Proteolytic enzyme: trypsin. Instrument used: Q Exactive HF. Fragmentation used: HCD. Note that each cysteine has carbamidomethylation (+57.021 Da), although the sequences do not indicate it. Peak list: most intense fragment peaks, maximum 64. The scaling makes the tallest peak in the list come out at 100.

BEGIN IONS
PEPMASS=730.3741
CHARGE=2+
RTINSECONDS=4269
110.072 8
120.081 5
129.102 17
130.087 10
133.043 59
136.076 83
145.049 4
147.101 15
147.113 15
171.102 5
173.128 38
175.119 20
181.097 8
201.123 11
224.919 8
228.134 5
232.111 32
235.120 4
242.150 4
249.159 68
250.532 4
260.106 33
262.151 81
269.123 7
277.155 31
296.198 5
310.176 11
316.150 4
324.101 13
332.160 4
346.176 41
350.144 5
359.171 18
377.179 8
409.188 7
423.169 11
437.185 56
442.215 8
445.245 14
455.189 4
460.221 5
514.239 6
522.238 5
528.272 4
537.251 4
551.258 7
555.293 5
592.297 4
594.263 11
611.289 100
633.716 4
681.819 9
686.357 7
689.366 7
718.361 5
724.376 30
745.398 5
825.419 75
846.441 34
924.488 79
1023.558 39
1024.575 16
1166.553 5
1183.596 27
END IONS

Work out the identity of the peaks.
175.12 [y1], 262.15 [y2], 377.18 [y3], 514.24 [y4], 611.29 [y5], 724.38 [y6], 825.42 [y7], 924.49 [y8], 1023.56 [y9], 1183.60 [y10], 592.30 [y10++], 277.16 [b2], 437.19 [b3], 359.17 [y3-H2O], 594.26 [y5-NH3], 1166.55 [y10-NH3], 718.36 [b6-H2O], 249.16 [a2], 409.19 [a3], 173.13 [int. VT-CO], 201.12 [int. VT], 232.11 [int. CV-CO], 235.12 [int. PH], 260.11 [int. CV], 324.10 [int. YC], 350.14 [int. PHD], 423.17 [int. YCV], 460.22 [int. CVVT], 522.24 [int. YCVV], 110.07 [Imm-H], 133.04 [Imm-C(cam)], 136.08 [Imm-Y]

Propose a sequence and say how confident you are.
LYCVVTLPHDSR, probability 0.99